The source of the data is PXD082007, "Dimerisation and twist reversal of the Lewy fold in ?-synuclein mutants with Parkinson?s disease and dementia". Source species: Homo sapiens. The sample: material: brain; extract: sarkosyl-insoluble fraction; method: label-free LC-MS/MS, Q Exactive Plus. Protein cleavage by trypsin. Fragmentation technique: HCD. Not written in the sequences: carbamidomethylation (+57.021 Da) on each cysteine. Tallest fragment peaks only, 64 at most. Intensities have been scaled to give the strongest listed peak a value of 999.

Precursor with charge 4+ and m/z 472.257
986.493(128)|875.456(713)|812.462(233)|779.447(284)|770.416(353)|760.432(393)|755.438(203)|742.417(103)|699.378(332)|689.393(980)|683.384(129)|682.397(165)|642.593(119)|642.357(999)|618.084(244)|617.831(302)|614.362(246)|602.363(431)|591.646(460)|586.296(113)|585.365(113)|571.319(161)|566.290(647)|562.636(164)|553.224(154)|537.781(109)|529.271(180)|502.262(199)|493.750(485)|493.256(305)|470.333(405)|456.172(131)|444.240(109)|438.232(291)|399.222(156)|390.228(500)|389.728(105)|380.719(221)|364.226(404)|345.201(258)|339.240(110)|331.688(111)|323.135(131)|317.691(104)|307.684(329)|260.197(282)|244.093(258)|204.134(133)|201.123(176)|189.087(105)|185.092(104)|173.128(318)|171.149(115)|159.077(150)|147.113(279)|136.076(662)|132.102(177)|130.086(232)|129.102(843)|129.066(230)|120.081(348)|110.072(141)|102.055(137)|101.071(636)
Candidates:
1. LSVRDALGAQN(deam)ASGERIK (confident)
Elemental formula: C78H136N26O28 | Monoisotopic mass: 1885.0017 Da | Intensity explained: 63% | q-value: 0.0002 | Protein: Asparaginyl-tRNA synthetase (NARS2, Q96I59) | Location: 28-45
Identified fragments:
642.357,b6+
689.393,y6+
129.102,y1-H2O+
875.456,y8+
566.290,y11++
101.071,imm Q
493.750,y9-NH3++
591.646,y17+++
602.363,y5+
760.432,y7+
173.128,a2+
493.256,y9-H2O++
438.232,y8++
260.197,y2+
147.113,y1+
244.093,QN(deam) internal
345.201,y6++
614.362,a6+
812.462,b8+
130.086,y1-NH3+
129.066,GA internal
380.719,y7++
755.438,b7+
502.262,y9++
529.271,y10-NH3++
201.123,b2+
562.636,y16+++
571.319,b5+
159.077,AS internal
102.055,imm E
986.493,y9-NH3+
537.781,y10++
742.417,y7-H2O+